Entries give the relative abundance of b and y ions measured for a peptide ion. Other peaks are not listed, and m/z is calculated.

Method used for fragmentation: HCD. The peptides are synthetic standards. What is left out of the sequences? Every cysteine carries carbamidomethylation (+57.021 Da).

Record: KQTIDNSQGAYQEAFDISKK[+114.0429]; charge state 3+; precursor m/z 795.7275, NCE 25
261.156:330 y1
389.251:290 y2
471.293:150 b4
476.283:539 y3
486.741:130 b9++
522.259:190 b10++
586.320:100 b5
589.367:270 y4
590.304:190 y9++
603.791:120 b11++
667.820:260 b12++
671.836:230 y10++
704.394:869 y5
732.342:539 b13++
735.865:110 y12++
767.860:270 b14++
787.394:400 b7
851.462:999 y6
898.908:220 b16++
915.453:220 b8
922.499:769 y7
955.450:130 b17++
972.474:150 b9
1043.512:789 b10
1051.542:579 y8
1179.600:260 y9
1206.575:290 b11

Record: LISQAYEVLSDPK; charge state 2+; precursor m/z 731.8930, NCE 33
147.113:60 y1
227.175:440 b2
244.166:999 y2
314.207:70 b3
359.193:80 y3
442.266:20 b4
446.225:190 y4
513.303:60 b5
559.309:230 y5
658.377:170 y6
676.366:10 b6
787.420:220 y7
805.409:10 b7
904.477:20 b8
950.483:380 y8
1021.520:420 y9
1149.579:70 y10
1236.611:539 y11
1349.695:20 y12

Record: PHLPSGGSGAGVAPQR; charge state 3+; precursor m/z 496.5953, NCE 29
175.119:90 y1
200.619:150 y3++
235.119:260 b2
236.137:90 y4++
303.178:30 y2
348.203:90 b3
367.185:40 b8++
395.696:200 b9++
400.230:649 y3
431.214:90 b10++
459.725:120 b11++
471.267:999 y4
509.259:30 b12++
570.336:190 y5
589.309:10 b6
627.357:869 y6
646.331:80 b7
698.394:110 y7
733.363:40 b8
755.416:90 y8
790.384:440 b9
861.421:110 b10
918.443:440 b11
1017.511:40 b12

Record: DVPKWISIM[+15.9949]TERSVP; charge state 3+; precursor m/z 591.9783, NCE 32
116.071:999 y1
215.103:200 b2
215.139:10 y2
458.272:50 y4
587.315:70 y5
626.330:70 b5
688.362:280 y6
739.414:60 b6
780.416:200 y13++
826.446:60 b7
829.932:70 b14++
835.398:230 y7
939.530:20 b8
948.482:30 y8
1035.514:90 y9
1148.598:30 y10
1334.677:50 y11

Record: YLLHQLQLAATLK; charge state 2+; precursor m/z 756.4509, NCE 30
147.113:242 y1
260.197:182 y2
277.155:394 b2
361.245:212 y3
432.282:182 y4
503.319:121 y5
505.295:91 b8++
527.298:242 b4
540.814:121 b9++
561.835:999 y10++
576.332:61 b10++
616.403:121 y6
618.377:545 y11++
626.856:61 b11++
655.356:242 b5
674.919:151 y12++
744.461:151 y7
768.440:121 b6
857.545:394 y8
896.499:121 b7
985.604:545 y9
1009.583:121 b8
1080.620:151 b9
1122.663:303 y10
1151.657:121 b10
1235.747:212 y11
1252.705:61 b11

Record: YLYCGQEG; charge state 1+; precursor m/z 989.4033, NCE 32
205.082:80 y2
277.155:999 b2
333.140:90 y3
390.162:80 y4
440.218:290 b3
550.193:250 y5
600.249:70 b4
657.270:40 b5
713.256:110 y6
785.329:70 b6
914.371:50 b7

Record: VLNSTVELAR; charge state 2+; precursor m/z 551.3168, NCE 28
175.119:40 y1
213.160:539 b2
246.156:50 y2
327.203:130 b3
359.240:70 y3
414.235:30 b4
445.241:40 y8++
488.283:190 y4
501.783:60 y9++
515.282:10 b5
587.351:260 y5
688.399:240 y6
775.431:340 y7
889.474:999 y8
1002.558:70 y9

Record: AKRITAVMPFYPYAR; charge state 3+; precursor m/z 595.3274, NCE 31
175.119:100 y1
246.156:20 y2
253.640:120 y4++
321.208:30 b6++
335.171:50 y5++
356.240:30 b3
370.742:190 b7++
409.219:60 y3
436.263:140 b8++
457.232:500 y7++
469.325:20 b4
484.789:110 b9++
506.272:989 y4
522.752:50 y8++
558.323:50 b10++
570.372:30 b5
639.855:20 b11++
641.409:140 b6
669.336:559 y5
740.478:470 b7
816.404:320 y6
871.518:470 b8
913.457:999 y7
1044.497:50 y8
1115.639:50 b10
1278.703:10 b11

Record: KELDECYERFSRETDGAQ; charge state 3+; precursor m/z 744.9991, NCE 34
147.076:695 y1
258.145:109 b2
275.135:65 y3
486.256:65 b4
583.781:152 y10++
648.302:174 y11++
809.849:196 y13++
874.371:586 y14++
931.884:391 y15++
979.931:152 b15++
988.426:956 y16++
1010.454:87 y9
1043.960:217 b17++
1052.948:999 y17++

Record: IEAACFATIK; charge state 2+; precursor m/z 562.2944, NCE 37
147.113:230 y1
243.134:999 b2
260.197:140 y2
314.171:200 b3
361.245:390 y3
370.194:50 y6++
385.208:20 b4
405.713:10 y7++
432.282:300 y4
579.350:310 y5
739.381:300 y6
810.418:260 y7
881.455:549 y8
1010.498:240 y9

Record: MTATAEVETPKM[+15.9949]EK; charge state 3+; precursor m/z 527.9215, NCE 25
147.113:26 y1
233.095:256 b2
489.252:26 y8++
553.774:77 y9++
589.292:179 y10++
639.816:333 y11++
648.339:51 y5
675.334:999 y12++
725.858:666 y13++
749.386:51 y6
878.429:51 y7
977.497:26 y8

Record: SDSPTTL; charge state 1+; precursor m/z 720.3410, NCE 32
132.102:30 y1
203.066:200 b2
233.150:420 y2
290.098:220 b3
334.197:120 y3
387.151:60 b4
431.250:999 y4
488.199:150 b5
518.282:200 y5
589.246:110 b6